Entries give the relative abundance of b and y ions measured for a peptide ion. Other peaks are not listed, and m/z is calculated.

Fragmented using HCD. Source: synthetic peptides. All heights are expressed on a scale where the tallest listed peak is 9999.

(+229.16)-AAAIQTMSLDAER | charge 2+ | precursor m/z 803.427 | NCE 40
175.119(7099) [y(1)]
301.207(5000) [b(1)]
304.162(600) [y(2)]
372.244(5497) [b(2)]
375.199(9999) [y(3)]
443.282(7402) [b(3)]
490.226(600) [y(4)]
556.366(3300) [b(4)]
603.310(300) [y(5)]
684.424(1999) [b(5)]
690.342(400) [y(6)]
785.472(1000) [b(6)]
821.382(400) [y(7)]
916.512(200) [b(7)]
922.430(400) [y(8)]
1003.544(200) [b(8)]
1050.488(400) [y(9)]
1163.573(300) [y(10)]
1231.655(200) [b(10)]
1234.610(300) [y(11)]
1305.647(300) [y(12)]

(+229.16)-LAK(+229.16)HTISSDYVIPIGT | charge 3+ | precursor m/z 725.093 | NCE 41
120.066(100) [y(1)]
177.087(100) [y(2)]
290.171(100) [y(3)]
343.254(400) [b(1)]
386.278(300) [b(3)++]
387.224(1100) [y(4)]
414.291(200) [b(2)]
454.808(800) [b(4)++]
505.332(1400) [b(5)++]
561.874(1000) [b(6)++]
605.390(600) [b(7)++]
648.906(300) [b(8)++]
706.419(9999) [b(9)++]
771.549(200) [b(3)]
787.951(1999) [b(10)++]
837.485(600) [b(11)++]
908.608(100) [b(4)]

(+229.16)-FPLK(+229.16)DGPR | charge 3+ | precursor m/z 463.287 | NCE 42
175.119(2400) [y(1)]
272.172(400) [y(2)]
329.193(9999) [y(3)]
377.239(3601) [b(1)]
401.243(100) [y(5)++]
444.220(200) [y(4)]
457.785(100) [y(6)++]
472.820(600) [b(4)++]
474.291(300) [b(2)]
506.311(1200) [y(7)++]
530.334(2099) [b(5)++]
558.845(600) [b(6)++]
587.375(400) [b(3)]
1011.615(300) [y(7)]

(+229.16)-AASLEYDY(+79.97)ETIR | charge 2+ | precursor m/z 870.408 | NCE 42
175.119(9999) [y(1)]
288.203(2600) [y(2)]
301.207(7597) [b(1)]
372.244(4599) [b(2)]
389.251(3300) [y(3)]
459.276(6098) [b(3)]
518.293(700) [y(4)]
572.361(3100) [b(4)]
701.403(5200) [b(5)]
761.323(3300) [y(5)]
864.466(800) [b(6)]
876.350(400) [y(6)]
979.493(3300) [b(7)]
1039.413(900) [y(7)]
1168.456(100) [y(8)]
1222.523(300) [b(8)]
1281.540(200) [y(9)]
1351.566(200) [b(9)]
1368.572(400) [y(10)]
1439.609(300) [y(11)]
1565.697(300) [b(11)]

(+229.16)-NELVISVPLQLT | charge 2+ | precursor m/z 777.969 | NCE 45
120.066(700) [y(1)]
233.150(200) [y(2)]
344.213(1600) [b(1)]
473.256(7699) [b(2)]
586.340(9999) [b(3)]
685.408(8598) [b(4)]
798.492(2600) [b(5)]
885.524(1700) [b(6)]
984.593(100) [b(7)]

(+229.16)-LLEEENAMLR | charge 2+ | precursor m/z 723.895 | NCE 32
175.119(7402) [y(1)]
288.203(800) [y(2)]
343.254(9999) [b(1)]
419.243(500) [y(3)]
456.338(2900) [b(2)]
585.381(3200) [b(3)]
604.324(3000) [y(5)]
714.424(4399) [b(4)]
733.366(2300) [y(6)]
843.466(2900) [b(5)]
862.409(2800) [y(7)]
957.509(3200) [b(6)]
991.451(3401) [y(8)]
1028.546(4699) [b(7)]
1104.535(6699) [y(9)]
1159.587(3100) [b(8)]
1272.671(2600) [b(9)]

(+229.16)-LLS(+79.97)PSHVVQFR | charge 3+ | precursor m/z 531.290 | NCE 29
175.119(1300) [y(1)]
322.187(600) [y(2)]
343.254(900) [b(1)]
393.224(8300) [y(6)++]
436.741(900) [y(7)++]
450.246(2099) [y(3)]
456.338(700) [b(2)]
472.744(3100) [b(6)++]
485.267(7402) [y(8)++]
522.278(1700) [b(7)++]
549.314(9999) [y(4)]
571.812(500) [b(8)++]
623.337(200) [b(3)]
635.842(300) [b(9)++]
648.383(7597) [y(5)]
785.442(1300) [y(6)]
807.422(200) [b(5)]
872.474(400) [y(7)]

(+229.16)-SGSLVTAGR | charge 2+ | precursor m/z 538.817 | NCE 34
175.119(8798) [y(1)]
232.140(1200) [y(2)]
303.178(1300) [y(3)]
317.202(3401) [b(1)]
374.224(1200) [b(2)]
404.225(1999) [y(4)]
461.256(3000) [b(3)]
503.294(1800) [y(5)]
574.340(9999) [b(4)]
616.378(1100) [y(6)]
673.408(9999) [b(5)]
703.410(900) [y(7)]
760.431(3401) [y(8)]
774.456(5200) [b(6)]
845.493(2900) [b(7)]
902.514(4299) [b(8)]

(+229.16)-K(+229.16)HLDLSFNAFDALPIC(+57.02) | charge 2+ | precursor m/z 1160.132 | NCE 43
179.048(5240) [y(1)]
292.133(2540) [y(2)]
389.185(3174) [y(3)]
502.269(318) [y(4)]
587.428(3810) [b(1)]
707.416(9999) [b(8)++]
724.487(2540) [b(2)]
742.935(2699) [b(9)++]
816.469(476) [b(10)++]
837.571(1111) [b(3)]
873.983(1587) [b(11)++]
952.598(5081) [b(4)]
1065.682(794) [b(5)]
1152.714(476) [b(6)]
1299.782(318) [b(7)]
1413.825(318) [b(8)]

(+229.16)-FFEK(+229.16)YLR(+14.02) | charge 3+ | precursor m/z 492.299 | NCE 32
189.135(7201) [y(1)]
302.219(200) [y(2)]
377.239(1300) [b(1)]
411.774(1999) [y(4)++]
465.282(400) [y(3)]
476.295(500) [y(5)++]
505.807(5497) [b(4)++]
524.307(700) [b(2)]
549.829(3300) [y(6)++]
587.339(9198) [b(5)++]
643.881(9999) [b(6)++]
653.350(1300) [b(3)]

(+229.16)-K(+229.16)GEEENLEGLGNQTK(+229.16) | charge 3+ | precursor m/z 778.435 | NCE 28
303.195(200) [y(3)++]
360.216(300) [y(4)++]
376.276(2600) [y(1)]
387.250(1000) [b(3)++]
388.727(100) [y(5)++]
445.269(500) [y(6)++]
451.771(1300) [b(4)++]
473.780(600) [y(7)++]
477.323(3999) [y(2)]
516.292(2099) [b(5)++]
538.301(400) [y(8)++]
573.314(6000) [b(6)++]
587.428(100) [b(1)]
594.843(200) [y(9)++]
605.382(1899) [y(3)]
629.856(5898) [b(7)++]
694.377(9999) [b(8)++]
719.425(1899) [y(4)]
722.888(9398) [b(9)++]
776.446(6899) [y(5)]
779.430(7201) [b(10)++]
807.941(2700) [b(11)++]
864.962(1600) [b(12)++]
889.530(700) [y(6)]
902.535(100) [b(4)]
928.991(1000) [b(13)++]
946.552(2600) [y(7)]
979.515(300) [b(14)++]
1031.577(300) [b(5)]
1075.594(1100) [y(8)]
1145.620(300) [b(6)]
1188.679(200) [y(9)]
1258.704(300) [b(7)]
1302.721(100) [y(10)]
1387.747(300) [b(8)]
1444.768(100) [b(9)]

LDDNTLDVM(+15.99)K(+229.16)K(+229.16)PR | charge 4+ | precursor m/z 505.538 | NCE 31
175.119(1100) [y(1)]
229.118(700) [b(2)]
272.172(9999) [y(2)]
344.145(100) [b(3)]
411.602(1000) [y(6)+++]
449.944(300) [y(7)+++]
487.639(600) [y(8)+++]
521.322(700) [y(9)+++]
559.336(1400) [y(10)+++]
597.678(4099) [y(11)+++]
615.678(200) [b(12)+++]
636.020(5898) [y(12)+++]
674.413(200) [y(7)++]
730.955(100) [y(8)++]
781.479(100) [y(9)++]

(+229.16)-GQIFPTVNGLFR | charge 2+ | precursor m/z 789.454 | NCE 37
175.119(4531) [y(1)]
287.192(3750) [b(1)]
322.187(781) [y(2)]
415.250(9999) [b(2)]
435.271(312) [y(3)]
492.293(1250) [y(4)]
528.334(7968) [b(3)]
606.336(937) [y(5)]
675.403(9843) [b(4)]
705.404(625) [y(6)]
772.456(312) [b(5)]
806.452(625) [y(7)]
873.503(2031) [b(6)]
903.505(7655) [y(8)]
972.572(1094) [b(7)]
1050.573(5156) [y(9)]
1086.615(625) [b(8)]
1143.636(1406) [b(9)]
1163.657(2344) [y(10)]
1256.720(625) [b(10)]
1291.716(1094) [y(11)]